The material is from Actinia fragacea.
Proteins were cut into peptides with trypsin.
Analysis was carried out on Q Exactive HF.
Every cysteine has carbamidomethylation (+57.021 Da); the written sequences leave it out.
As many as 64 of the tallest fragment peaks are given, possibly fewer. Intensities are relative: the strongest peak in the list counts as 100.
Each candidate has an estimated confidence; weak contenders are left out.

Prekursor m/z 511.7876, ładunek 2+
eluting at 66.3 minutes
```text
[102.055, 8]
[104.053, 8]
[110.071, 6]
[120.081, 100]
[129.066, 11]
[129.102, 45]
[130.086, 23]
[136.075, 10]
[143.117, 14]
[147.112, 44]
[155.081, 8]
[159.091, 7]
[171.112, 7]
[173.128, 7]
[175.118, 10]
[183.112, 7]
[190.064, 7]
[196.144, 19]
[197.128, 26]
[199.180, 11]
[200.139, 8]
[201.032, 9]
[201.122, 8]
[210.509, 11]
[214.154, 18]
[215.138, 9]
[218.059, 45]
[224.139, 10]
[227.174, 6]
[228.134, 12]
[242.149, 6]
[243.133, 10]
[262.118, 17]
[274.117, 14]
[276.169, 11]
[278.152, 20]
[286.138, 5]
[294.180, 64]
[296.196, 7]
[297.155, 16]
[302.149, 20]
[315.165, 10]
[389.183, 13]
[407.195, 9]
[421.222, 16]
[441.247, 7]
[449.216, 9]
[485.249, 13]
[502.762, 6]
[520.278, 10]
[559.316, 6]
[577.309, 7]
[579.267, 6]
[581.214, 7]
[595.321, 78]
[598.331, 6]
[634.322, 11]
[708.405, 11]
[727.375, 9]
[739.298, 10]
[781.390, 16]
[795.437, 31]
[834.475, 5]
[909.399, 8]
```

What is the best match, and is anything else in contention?
1) GGISLPGFFK - 99%

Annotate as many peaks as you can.
imm. F at 120.081, y1-H2O at 129.102, y1-NH3 at 130.086, int. GI-CO at 143.117, y1 at 147.112, int. PG at 155.081, int. GI at 171.112, int. IS-CO at 173.128, int. IS-H2O at 183.112, a3 at 200.139, int. IS at 201.122, b3 at 228.134, y2-H2O at 276.169, y2 at 294.180, b4-H2O at 297.155, int. PGF at 302.149, b4 at 315.165, y3 at 441.247, int. PGFF at 449.216, y5 at 595.321, y6 at 708.405, y7 at 795.437